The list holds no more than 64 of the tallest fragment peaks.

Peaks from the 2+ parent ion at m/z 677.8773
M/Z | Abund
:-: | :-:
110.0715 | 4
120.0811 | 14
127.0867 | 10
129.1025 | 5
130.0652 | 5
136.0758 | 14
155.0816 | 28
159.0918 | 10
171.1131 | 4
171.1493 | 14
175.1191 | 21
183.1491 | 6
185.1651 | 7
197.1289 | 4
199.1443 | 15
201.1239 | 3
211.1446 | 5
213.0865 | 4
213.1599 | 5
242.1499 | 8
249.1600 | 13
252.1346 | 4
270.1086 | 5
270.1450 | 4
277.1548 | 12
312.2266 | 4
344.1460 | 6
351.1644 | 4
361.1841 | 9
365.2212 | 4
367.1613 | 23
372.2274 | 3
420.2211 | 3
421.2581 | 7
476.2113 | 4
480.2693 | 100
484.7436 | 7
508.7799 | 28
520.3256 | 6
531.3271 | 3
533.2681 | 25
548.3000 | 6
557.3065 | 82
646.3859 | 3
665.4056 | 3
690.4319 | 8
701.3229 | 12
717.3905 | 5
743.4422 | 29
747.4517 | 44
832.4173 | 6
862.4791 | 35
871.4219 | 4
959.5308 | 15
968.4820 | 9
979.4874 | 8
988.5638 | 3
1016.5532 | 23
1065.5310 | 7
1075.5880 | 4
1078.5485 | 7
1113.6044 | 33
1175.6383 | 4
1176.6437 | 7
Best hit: GAIPGPDGGLVFVR (99%)
Modified residues: none; Theoretical neutral mass: 1353.7405 Da; Error: -0.3 ppm; Explained intensity: 65%; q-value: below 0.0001; Precursor neutral mass: 1353.740 Da; Residues the ladder does not order: G1-I3, G9-L10, F12-V13
Identified fragments:
immonium F 120.08
int. PG-28 127.09
int. PG 155.08
int. GL 171.11
y1 175.12
int. IP-28 183.15
int. LV-28 185.17
int. IP 211.14
int. PD 213.09
int. LV 213.16
b3 242.15
int. PGP 252.13
int. GPD 270.11
int. IPGP 365.22
int. PGPD 367.16
y3 421.26
y9^2 480.27
y10^2 508.78
y4 520.33
y11-18^2 548.30
y11^2 557.31
y6 690.43
y7 747.45
y8 862.48
y9 959.53
y10 1016.55
y11 1113.60

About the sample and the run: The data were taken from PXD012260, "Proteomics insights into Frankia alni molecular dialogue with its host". The analysed material came from Frankia alni ACN14a. Experimental condition: strain: ACN14a. Peptides were generated by digestion with trypsin. MS/MS acquired on Q Exactive.